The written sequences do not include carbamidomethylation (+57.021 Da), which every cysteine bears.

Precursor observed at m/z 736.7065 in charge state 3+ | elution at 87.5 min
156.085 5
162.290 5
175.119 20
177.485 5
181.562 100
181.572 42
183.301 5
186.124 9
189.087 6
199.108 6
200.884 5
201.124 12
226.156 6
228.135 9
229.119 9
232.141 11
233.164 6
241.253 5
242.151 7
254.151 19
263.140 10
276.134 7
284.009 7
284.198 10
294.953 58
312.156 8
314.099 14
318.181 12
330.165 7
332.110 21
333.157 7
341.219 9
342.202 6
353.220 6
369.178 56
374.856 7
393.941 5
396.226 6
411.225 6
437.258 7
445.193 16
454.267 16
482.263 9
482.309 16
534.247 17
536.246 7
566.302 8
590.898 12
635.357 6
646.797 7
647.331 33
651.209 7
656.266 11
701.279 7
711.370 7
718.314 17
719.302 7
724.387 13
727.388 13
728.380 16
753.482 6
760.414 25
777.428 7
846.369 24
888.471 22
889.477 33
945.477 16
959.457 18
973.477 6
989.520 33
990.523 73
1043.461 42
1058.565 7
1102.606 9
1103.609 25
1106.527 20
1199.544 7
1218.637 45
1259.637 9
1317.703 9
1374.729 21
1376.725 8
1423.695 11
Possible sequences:
1. DTDLLGK[Acetyl]FK[Acetyl]FIQNQEDGR - possible, 40%
Precursor neutral mass: 2207.098 Da
Annotation: y7 (846.37); b3 (332.11); y1 (175.12); y9 (1106.53); y8 (959.46); y6 (718.31); b4 (445.19); b3-H2O (314.10); y11 (1423.70); y2 (232.14); a2 (189.09)

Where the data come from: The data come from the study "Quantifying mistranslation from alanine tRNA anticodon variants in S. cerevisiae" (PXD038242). Biological source: Saccharomyces cerevisiae. Proteins were cut into peptides with trypsin. The spectra come from Orbitrap Eclipse, and fragmentation was by HCD.